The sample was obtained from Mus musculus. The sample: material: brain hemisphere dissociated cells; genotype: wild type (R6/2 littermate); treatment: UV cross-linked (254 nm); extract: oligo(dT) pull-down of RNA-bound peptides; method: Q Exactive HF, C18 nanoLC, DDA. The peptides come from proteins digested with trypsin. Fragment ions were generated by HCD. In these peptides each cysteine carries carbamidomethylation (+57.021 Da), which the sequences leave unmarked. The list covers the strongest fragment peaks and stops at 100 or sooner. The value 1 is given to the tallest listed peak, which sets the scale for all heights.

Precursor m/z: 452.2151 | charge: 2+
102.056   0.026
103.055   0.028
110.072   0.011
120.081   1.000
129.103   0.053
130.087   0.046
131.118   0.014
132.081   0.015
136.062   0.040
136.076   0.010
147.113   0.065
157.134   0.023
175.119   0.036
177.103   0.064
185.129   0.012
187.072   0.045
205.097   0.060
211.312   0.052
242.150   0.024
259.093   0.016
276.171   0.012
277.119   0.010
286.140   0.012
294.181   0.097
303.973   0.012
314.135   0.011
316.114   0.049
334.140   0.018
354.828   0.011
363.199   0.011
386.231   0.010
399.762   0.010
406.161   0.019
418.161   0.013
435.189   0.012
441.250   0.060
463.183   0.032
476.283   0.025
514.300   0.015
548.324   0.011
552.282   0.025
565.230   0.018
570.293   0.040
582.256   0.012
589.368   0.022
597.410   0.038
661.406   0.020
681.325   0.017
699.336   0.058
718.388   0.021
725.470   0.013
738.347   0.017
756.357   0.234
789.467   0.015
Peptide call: FGEEFFK, probability 0.99
Mods: none; Monoisotopic mass: 902.4174 Da; Error: -2.0 ppm; Bond coverage: 6 of 6; From protein: Guanylate cyclase soluble subunit alpha-2 (Gucy1a2, F8VQK3); Taxon: Mus musculus; Measured neutral mass: 902.416 Da
What each peak is:
102.056 imm. E
120.081 imm. F
129.103 y1-H2O
130.087 y1-NH3
147.113 y1
177.103 a2
187.072 int GE
205.097 b2
259.093 int EE
276.171 y2-H2O
277.119 int EF
294.181 y2
316.114 int GEE
334.140 b3
406.161 int EEF
435.189 a4
441.250 y3
463.183 b4
552.282 y4-H2O
570.293 y4
681.325 y5-H2O
699.336 y5
738.347 y6-H2O
756.357 y6